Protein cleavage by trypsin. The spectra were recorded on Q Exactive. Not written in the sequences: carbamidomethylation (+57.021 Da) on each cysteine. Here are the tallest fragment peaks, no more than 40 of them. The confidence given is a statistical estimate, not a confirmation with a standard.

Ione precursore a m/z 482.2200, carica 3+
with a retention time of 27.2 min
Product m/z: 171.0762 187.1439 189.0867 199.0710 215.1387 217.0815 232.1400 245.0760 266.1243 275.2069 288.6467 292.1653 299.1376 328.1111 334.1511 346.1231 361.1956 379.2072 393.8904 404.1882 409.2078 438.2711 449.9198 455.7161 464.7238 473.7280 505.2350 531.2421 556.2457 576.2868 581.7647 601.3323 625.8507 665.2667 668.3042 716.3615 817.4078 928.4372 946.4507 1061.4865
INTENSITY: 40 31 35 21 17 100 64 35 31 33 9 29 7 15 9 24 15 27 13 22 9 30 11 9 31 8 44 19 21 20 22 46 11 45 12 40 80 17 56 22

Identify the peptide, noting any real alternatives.
HQLQCLCTGN[Deamidated]GR
Match confidence: 98%

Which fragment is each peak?
232.1400 y2+, 665.2667 y6+, 505.2350 y5+, 266.1243 b2+, 379.2072 b3+, 404.1882 y4+, 361.1956 b3-H2O+, 334.1511 b5++

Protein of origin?
Fibronectin (LOC106593628, A0ABM3D587), residues 252 to 263; it is shared, with other genes numbering 1.

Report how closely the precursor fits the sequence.
The m/z calculates to 482.2188, so the error is +2.4 ppm.

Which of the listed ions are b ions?
b2, b3 and b5.